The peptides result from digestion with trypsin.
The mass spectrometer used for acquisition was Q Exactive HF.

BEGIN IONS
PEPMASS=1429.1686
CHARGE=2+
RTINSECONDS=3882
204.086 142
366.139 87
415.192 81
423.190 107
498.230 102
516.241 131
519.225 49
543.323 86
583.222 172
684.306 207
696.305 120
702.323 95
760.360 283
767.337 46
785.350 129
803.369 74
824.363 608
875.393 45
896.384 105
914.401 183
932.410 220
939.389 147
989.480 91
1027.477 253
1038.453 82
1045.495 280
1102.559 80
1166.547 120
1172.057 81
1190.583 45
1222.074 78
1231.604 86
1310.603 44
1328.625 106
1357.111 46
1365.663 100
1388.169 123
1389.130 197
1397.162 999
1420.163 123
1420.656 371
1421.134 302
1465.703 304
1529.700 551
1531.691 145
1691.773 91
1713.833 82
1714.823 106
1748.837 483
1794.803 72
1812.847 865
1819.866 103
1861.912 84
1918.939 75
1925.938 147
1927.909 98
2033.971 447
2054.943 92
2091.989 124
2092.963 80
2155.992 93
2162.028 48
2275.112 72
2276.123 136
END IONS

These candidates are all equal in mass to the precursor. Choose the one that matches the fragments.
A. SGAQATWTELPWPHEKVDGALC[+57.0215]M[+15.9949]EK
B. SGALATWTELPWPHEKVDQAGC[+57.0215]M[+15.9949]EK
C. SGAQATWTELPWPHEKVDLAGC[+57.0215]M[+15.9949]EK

A: SGAQATWTELPWPHEKVDGALC[+57.0215]M[+15.9949]EK. Matched b and y ions stand at 26 for A, 4 for B and 24 for C.

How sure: confident
Fragment assignments: 423.19 [y3] | 583.22 [y4] | 696.31 [y5] | 767.34 [y6] | 824.36 [y7] | 939.39 [y8] | 1038.45 [y9] | 1166.55 [y10] | 1529.70 [y13] | 1812.85 [y15] | 1925.94 [y16] | 2155.99 [y18] | 1222.07 [y20 2+] | 415.19 [b5] | 516.24 [b6] | 702.32 [b7] | 803.37 [b8] | 932.41 [b9] | 1045.50 [b10] | 1328.63 [b12] | 1691.77 [b15] | 1819.87 [b16] | 1918.94 [b17] | 2033.97 [b18] | 2162.03 [b20] | 2275.11 [b21] | 519.23 [y4-CH4SO] | 760.36 [y7-CH4SO] | 875.39 [y8-CH4SO] | 1102.56 [y10-CH4SO] | 1231.60 [y11-CH4SO] | 1465.70 [y13-CH4SO] | 1748.84 [y15-CH4SO] | 1861.91 [y16-CH4SO] | 498.23 [b6-H2O] | 684.31 [b7-H2O] | 785.35 [b8-H2O] | 914.40 [b9-H2O] | 1027.48 [b10-H2O] | 1310.60 [b12-H2O] | 1397.16 [precursor-CH4SO 2+] | 1420.16 [precursor-H2O 2+] | 1420.66 [precursor-NH3 2+] | 2276.12 [b21 isotope]